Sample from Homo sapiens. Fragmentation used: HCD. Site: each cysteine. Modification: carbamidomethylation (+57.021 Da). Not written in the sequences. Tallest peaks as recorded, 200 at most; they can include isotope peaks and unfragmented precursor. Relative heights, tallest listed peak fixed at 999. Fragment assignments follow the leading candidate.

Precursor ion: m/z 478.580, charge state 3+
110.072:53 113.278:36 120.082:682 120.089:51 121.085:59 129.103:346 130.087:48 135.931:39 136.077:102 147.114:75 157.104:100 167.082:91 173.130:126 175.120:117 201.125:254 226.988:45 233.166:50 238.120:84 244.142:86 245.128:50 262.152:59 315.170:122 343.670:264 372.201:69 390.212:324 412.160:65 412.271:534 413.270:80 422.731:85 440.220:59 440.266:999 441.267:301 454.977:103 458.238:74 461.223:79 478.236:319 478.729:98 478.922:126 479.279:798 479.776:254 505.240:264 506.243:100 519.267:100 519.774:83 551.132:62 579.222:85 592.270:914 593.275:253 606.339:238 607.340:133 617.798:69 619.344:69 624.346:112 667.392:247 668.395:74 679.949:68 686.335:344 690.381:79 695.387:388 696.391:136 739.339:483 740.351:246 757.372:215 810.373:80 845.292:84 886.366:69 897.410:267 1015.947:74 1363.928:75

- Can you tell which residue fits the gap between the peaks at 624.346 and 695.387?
  Observed difference: 71.041. Matching residue: alanine (A). Residue mass: 71.037.

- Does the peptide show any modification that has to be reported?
  No, there is none to report.

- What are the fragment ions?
  y1 175.120
y2 262.152
y3 390.212
y4 505.240
y5 592.270
y6 739.339
y7 810.373
y8 897.410
b2 244.142
b4 440.266
b6 624.346
b7 695.387
y2-NH3 245.128
y3-H2O 372.201
b6-H2O 606.339
a4 412.271
a7 667.392
immonium F 120.082
immonium F 13C 121.085
a4 13C 413.270
b4 13C 441.267
y4 13C 506.243
y5 13C 593.275
b6-H2O 13C 607.340
a7 13C 668.395
b7 13C 696.391

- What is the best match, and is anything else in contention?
  1) RSPVPSAFSDQSR (very high)

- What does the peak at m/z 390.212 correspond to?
  Ion y3 is the peak at m/z 390.212: the last 3 residues (QSR), charge 1+.